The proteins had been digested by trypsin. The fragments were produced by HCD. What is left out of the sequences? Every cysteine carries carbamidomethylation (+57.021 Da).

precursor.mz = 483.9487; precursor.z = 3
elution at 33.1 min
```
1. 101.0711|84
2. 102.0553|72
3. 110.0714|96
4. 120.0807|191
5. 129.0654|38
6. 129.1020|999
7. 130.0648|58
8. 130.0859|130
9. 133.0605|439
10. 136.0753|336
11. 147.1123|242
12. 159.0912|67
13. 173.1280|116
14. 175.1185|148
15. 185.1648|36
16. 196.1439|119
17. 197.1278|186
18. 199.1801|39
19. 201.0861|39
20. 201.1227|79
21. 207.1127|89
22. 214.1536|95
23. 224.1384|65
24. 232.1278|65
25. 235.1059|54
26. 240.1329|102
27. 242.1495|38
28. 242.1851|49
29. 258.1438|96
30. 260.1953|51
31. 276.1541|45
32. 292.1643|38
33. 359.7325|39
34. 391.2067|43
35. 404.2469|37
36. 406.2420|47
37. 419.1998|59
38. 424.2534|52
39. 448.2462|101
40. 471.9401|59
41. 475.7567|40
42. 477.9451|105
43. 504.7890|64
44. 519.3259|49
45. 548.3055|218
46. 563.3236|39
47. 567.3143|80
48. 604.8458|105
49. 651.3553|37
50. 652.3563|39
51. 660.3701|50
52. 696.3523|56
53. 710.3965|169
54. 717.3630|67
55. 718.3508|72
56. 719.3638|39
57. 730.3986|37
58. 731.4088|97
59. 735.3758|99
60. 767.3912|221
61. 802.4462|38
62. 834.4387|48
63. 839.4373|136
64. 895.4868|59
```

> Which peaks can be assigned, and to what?
y1 = 147.1123, y2 = 276.1541, y3 = 404.2469, y4 = 567.3143, y5 = 696.3523, y6 = 767.3912, y7 = 895.4868, y7(2+) = 448.2462, y8(2+) = 504.7890, y9(2+) = 548.3055, y10(2+) = 604.8458, b2 = 242.1495, y1-H2O = 129.1020, y1-NH3 = 130.0859, y2-H2O = 258.1438, b2-H2O = 224.1384, b4-H2O = 424.2534, a1 = 101.0711, a2 = 214.1536, prec-H2O(3+) = 477.9451, imm(E) = 102.0553, imm(Y) = 136.0753

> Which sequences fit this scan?
1) QLLSLKAEYKEK: 0.99

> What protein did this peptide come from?
Bifunctional glutamate/proline--tRNA ligase (EPRS1, P07814), residues 783 to 794.

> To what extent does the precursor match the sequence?
m/z calculated: 483.9486. Resulting error: +0.3 ppm.